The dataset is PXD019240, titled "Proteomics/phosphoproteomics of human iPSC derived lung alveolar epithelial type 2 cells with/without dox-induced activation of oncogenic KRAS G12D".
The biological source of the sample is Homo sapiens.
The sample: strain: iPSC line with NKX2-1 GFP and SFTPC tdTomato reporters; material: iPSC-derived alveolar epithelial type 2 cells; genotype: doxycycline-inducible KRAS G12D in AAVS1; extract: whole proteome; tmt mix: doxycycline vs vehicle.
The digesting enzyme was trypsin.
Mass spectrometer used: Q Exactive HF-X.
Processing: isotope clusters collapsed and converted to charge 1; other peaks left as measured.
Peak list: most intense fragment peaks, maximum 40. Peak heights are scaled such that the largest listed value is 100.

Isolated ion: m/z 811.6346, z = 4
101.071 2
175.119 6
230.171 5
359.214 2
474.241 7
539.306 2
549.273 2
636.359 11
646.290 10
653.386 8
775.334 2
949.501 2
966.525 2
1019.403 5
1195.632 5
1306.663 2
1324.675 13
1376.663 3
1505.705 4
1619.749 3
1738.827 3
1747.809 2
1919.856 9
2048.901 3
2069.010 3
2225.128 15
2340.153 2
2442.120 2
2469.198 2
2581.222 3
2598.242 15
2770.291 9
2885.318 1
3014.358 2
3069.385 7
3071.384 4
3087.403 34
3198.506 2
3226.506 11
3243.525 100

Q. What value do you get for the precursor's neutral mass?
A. Take the m/z, subtract 1.00728, multiply what remains by 4, and you get 3242.509 Da.

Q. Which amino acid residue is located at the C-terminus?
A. Arginine [R].

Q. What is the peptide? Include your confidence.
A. (tmt)-EDGN(deam)EEDK(tmt)ENQGDETQGQQPPQRR (98%)

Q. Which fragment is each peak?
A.
| m/z | ion |
|---|---|
| 3243.53 | parent |
| 2225.13 | y17 |
| 2598.24 | y20 |
| 1324.68 | y11 |
| 636.36 | y5-NH3 |
| 646.29 | b4 |
| 1919.86 | b13 |
| 2770.29 | y22 |
| 653.39 | y5 |
| 474.24 | b2 |
| 175.12 | y1 |
| 1019.40 | b7 |
| 230.17 | intact tag |
| 1195.63 | y10 |
| 1505.71 | b9 |
| 2048.90 | b14 |
| 2581.22 | y20-NH3 |
| 1738.83 | y15 |
| 1619.75 | b10 |
| 1376.66 | b8 |
| 1747.81 | b11 |
| 2340.15 | y18 |
| 359.21 | b1 |
| 2469.20 | y19 |
| 539.31 | y4-NH3 |
| 949.50 | y8-NH3 |
| 101.07 | imm. Q |
| 775.33 | b5 |
| 966.53 | y8 |
| 1306.66 | y11-H2O |
| 2885.32 | y23 |

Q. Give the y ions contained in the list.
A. y1, y5, y8, y10, y11, y15, y17, y18, y19, y20, y22 and y23.

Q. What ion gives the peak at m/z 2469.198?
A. The signal at m/z 2469.198 is annotated y19: the last 19 residues (EDKENQGDETQGQQPPQRR), charge 1+.

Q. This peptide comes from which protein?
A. Y-box-binding protein 1 (YBX1, P67809), residues 257 to 280.